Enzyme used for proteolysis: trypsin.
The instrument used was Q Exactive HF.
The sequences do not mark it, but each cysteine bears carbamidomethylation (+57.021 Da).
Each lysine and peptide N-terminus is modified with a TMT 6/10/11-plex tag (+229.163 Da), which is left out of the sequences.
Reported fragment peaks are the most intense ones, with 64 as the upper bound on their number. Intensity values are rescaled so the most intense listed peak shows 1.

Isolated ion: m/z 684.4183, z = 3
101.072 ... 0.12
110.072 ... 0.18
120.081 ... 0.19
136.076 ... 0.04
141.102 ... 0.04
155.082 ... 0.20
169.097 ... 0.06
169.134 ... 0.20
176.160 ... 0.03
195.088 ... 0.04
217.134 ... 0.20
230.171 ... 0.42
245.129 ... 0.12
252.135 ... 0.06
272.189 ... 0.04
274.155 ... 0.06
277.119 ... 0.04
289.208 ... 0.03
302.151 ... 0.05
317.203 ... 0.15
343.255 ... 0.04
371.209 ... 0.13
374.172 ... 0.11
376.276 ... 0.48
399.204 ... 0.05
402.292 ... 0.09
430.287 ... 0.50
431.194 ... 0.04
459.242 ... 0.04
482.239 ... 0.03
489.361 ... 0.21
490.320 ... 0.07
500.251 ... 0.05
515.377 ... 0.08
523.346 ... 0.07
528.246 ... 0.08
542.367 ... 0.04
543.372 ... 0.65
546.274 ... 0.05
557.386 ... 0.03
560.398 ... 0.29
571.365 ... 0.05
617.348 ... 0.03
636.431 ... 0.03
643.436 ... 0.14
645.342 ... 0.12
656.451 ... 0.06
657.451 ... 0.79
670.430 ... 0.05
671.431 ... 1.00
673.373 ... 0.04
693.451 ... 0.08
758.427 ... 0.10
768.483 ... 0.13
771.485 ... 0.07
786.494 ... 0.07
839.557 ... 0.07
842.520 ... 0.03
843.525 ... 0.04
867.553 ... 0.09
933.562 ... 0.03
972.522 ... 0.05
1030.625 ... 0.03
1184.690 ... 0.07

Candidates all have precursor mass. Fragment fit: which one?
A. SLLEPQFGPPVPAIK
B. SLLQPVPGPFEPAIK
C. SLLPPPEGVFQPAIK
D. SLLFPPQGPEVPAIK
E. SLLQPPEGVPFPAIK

Chosen: B (SLLQPVPGPFEPAIK). Match counts for b and y ions: 7 for A, 14 for B, 7 for C, 7 for D and 9 for E.

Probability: 0.99
Labelled peaks:
101.072	Imm-Q
120.081	Imm-F
141.102	internal-PA-28
155.082	internal-PG
169.097	internal-PA
217.134	internal-PF-28
230.171	tag ion
245.129	internal-PF
252.135	internal-PGP
272.189	y3-17^2
277.119	internal-FE
289.208	a1
302.151	internal-GPF
317.203	b1
374.172	internal-PFE
376.276	y1
399.204	internal-PGPF
402.292	a2
430.287	b2
431.194	internal-GPFE
489.361	y2
515.377	a3
528.246	internal-PGPFE
543.372	b3
560.398	y3
643.436	a4
657.451	y4
671.431	b4
768.483	b5
786.494	y5
839.557	a6
867.553	b6
933.562	y6
1030.625	y7
1184.690	y9